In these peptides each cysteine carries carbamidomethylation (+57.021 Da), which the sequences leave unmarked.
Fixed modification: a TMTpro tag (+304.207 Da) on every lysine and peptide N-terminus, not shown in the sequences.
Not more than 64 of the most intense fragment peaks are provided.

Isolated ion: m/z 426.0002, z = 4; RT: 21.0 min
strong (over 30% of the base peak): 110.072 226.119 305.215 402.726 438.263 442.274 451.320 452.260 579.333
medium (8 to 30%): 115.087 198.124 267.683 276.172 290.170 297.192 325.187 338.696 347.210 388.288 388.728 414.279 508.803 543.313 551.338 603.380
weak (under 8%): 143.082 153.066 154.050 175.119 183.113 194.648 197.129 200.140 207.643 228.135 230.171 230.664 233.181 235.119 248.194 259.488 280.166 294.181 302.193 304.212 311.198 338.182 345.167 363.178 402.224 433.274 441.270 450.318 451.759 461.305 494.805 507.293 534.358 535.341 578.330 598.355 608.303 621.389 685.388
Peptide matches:
1) HHPQVLSM[+15.9949]K [0.99]
Monoisotopic mass: 1699.9689 Da | Backbone bonds with an ion: 8 of 8 | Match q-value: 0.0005 | Source protein: Bifunctional purine biosynthesis protein ATIC (ATIC, P31939) | Organism: Homo sapiens | Precursor neutral mass: 1699.972 Da | Residues whose order the peaks leave open: none
Explained peaks:
m/z 402.726: b4++
m/z 442.274: b1
m/z 451.320: y1
m/z 110.072: immonium H
m/z 579.333: b2
m/z 226.119: internal-PQ
m/z 452.260: b5++
m/z 305.215: intact tag
m/z 543.313: b7-H2O++
m/z 325.187: internal-PQV
m/z 414.279: a1
m/z 290.170: b2++
m/z 551.338: a2
m/z 198.124: internal-PQ-CO
m/z 338.696: b3++
m/z 508.803: b6++
m/z 534.358: y2-CH4SO
m/z 621.389: y3-CH4SO
m/z 235.119: internal-HP
m/z 685.388: y3
m/z 200.140: internal-QV-CO
m/z 363.178: internal-HPQ
m/z 598.355: y2
m/z 228.135: internal-QV

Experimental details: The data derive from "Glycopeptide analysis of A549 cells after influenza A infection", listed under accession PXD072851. Sample conditions: organism: Homo sapiens; influenza A virus; strain: A549; material: cells; fraction: F13. Protease: trypsin. MS2 fragmentation method: HCD.